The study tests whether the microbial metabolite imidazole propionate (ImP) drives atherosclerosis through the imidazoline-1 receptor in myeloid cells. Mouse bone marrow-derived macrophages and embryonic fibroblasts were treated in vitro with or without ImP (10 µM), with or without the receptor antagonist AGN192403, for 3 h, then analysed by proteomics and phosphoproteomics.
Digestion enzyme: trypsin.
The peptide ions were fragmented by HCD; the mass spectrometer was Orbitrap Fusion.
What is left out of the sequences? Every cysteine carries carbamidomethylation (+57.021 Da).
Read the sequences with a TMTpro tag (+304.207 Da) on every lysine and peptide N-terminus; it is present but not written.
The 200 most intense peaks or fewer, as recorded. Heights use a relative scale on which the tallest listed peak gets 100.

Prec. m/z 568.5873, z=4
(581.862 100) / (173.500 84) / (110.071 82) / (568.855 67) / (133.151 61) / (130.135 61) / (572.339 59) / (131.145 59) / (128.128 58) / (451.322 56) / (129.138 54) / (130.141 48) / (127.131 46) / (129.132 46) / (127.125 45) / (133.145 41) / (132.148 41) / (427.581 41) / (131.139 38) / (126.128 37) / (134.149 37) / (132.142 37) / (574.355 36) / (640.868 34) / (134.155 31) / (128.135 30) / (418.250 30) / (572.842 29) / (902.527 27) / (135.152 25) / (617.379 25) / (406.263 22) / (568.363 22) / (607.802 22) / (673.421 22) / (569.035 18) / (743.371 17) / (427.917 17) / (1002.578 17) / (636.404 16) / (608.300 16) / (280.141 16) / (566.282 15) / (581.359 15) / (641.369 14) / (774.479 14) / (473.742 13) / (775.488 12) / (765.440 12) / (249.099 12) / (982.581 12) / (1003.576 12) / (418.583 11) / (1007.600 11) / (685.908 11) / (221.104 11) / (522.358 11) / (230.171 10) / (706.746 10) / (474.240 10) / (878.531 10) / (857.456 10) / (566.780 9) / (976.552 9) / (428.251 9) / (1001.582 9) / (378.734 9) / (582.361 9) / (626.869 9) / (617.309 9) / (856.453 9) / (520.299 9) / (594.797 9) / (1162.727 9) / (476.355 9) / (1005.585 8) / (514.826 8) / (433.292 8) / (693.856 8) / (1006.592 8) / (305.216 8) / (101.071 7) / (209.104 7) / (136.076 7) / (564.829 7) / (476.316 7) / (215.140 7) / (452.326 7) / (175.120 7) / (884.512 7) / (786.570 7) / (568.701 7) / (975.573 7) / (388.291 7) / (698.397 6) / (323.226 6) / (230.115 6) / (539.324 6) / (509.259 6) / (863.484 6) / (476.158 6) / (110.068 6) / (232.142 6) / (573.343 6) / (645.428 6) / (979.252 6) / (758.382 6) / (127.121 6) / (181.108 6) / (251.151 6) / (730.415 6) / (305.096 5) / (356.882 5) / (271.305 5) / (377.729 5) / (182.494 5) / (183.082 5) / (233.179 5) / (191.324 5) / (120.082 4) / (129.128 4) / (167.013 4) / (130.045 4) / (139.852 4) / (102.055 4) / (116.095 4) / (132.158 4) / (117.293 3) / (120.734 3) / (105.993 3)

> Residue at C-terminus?
K = lysine.

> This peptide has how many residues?
Number of residues: 11.

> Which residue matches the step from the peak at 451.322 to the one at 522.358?
A difference of 71.036 is observed; it matches alanine (A), residue mass 71.037.

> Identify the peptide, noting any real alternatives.
QKYDHLLENAK [99%]

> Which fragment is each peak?
mz,ion
451.322,y1+
522.358,y2+
636.404,y3+
765.440,y4+
878.531,y5+
433.292,b2++
514.826,b3++
572.339,b4++
640.868,b5++
427.581,b5+++
101.071,imm(Q)
102.055,imm(E)
110.071,imm(H)
136.076,imm(Y)
305.216,intact tag
126.128,reporter ion
127.121,reporter ion
127.125,reporter ion
127.131,reporter ion
128.128,reporter ion
128.135,reporter ion
129.128,reporter ion
129.132,reporter ion
129.138,reporter ion
130.135,reporter ion
130.141,reporter ion
131.139,reporter ion
131.145,reporter ion
132.142,reporter ion
132.148,reporter ion
133.145,reporter ion
133.151,reporter ion
134.149,reporter ion
134.155,reporter ion
135.152,reporter ion
427.917,b5+++ iso1
428.251,b5+++ iso2
452.326,y1+ iso1
572.842,b4++ iso1
573.343,b4++ iso2
641.369,b5++ iso1